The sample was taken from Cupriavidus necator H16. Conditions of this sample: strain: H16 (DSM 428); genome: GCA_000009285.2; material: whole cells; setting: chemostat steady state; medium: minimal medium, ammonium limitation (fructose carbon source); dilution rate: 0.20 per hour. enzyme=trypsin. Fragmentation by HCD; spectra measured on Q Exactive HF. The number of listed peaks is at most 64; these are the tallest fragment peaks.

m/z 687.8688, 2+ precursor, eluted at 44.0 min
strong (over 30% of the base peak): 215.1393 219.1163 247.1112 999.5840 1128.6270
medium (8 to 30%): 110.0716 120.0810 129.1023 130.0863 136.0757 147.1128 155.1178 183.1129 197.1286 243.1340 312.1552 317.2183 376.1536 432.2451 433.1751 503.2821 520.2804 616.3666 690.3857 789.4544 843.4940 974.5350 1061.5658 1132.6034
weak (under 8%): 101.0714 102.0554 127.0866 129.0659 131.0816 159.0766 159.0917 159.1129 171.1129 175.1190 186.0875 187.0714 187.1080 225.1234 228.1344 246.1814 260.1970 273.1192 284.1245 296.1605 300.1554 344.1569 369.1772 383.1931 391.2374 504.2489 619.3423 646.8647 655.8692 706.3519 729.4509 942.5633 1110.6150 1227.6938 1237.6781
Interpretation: EIASGQVGIEMLK (firm)
Error: +0.4 ppm | Intensity explained: 32% | Protein: DNA-directed RNA polymerase subunit omega (rpoZ, Q0KD22) | Protein positions: 51-63 | Species: Cupriavidus necator | Observed mass: 1373.723 Da
Identified fragments:
| m/z | ion |
|---|---|
| 101.0714 | immonium Q |
| 102.0554 | a1 |
| 129.1023 | y1-H2O |
| 130.0863 | y1-NH3 |
| 147.1128 | y1 |
| 215.1393 | a2 |
| 225.1234 | b2-H2O |
| 243.1340 | b2 |
| 260.1970 | y2 |
| 273.1192 | int SGQ |
| 296.1605 | b3-H2O |
| 300.1554 | int GIE |
| 344.1569 | int ASGQ |
| 383.1931 | b4-H2O |
| 391.2374 | y3 |
| 520.2804 | y4 |
| 690.3857 | y6 |
| 789.4544 | y7 |
| 974.5350 | y9 |
| 1061.5658 | y10 |
| 1132.6034 | y11 |